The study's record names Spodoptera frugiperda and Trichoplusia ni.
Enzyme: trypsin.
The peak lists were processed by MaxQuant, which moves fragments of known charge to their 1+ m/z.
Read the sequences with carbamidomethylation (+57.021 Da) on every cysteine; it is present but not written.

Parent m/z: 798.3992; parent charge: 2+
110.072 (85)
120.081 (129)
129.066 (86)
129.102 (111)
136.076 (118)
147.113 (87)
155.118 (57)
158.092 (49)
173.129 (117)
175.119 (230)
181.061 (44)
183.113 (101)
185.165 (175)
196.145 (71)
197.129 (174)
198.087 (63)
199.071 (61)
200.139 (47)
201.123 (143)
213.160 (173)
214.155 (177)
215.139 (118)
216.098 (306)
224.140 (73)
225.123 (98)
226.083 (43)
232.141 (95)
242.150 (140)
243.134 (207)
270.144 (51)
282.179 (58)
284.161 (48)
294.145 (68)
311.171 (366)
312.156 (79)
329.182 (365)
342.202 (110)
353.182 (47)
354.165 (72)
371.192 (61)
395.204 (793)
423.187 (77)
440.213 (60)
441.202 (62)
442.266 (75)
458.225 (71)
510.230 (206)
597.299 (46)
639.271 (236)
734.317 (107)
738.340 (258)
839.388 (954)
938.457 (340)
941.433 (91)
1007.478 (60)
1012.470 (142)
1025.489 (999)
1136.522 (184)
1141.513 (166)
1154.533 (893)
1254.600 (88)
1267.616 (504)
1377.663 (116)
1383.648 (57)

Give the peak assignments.
mz,ion
1025.489,y9
839.388,y7
1154.533,y10
395.204,y3
1267.616,y11
311.171,b3-H2O
329.182,b3
938.457,y8
216.098,int SQ
738.340,y6
639.271,y5
175.119,y1
243.134,int LE
510.230,y4
1136.522,y10-H2O
214.155,int QL-CO
201.123,b2
242.150,int QL
136.076,Imm-Y
215.139,int LE-CO
173.129,a2
1377.663,y12-H2O
183.113,b2-H2O
225.123,int LE-H2O
232.141,y2
312.156,b3-NH3
442.266,b4
458.225,int SQLE
198.087,int SQ-H2O
371.192,int QLE
1007.478,y9-H2O
158.092,y1-NH3
353.182,int QLE-H2O

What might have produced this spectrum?
LSQLESVTVEDYGR
P(correct): 99%

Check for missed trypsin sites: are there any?
None were missed.

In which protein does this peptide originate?
Vacuolar protein sorting-associated protein 35 (LOC118277349, A0A9R0DG44, Spodoptera frugiperda), residues 241 to 254; number of other genes with the same peptide: 1.

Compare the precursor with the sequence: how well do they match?
Calculated m/z 798.3992 implies an error of 0.0 ppm.

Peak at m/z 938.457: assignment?
The signal at m/z 938.457 is annotated y8: the last 8 residues (VTVEDYGR), charge 1+.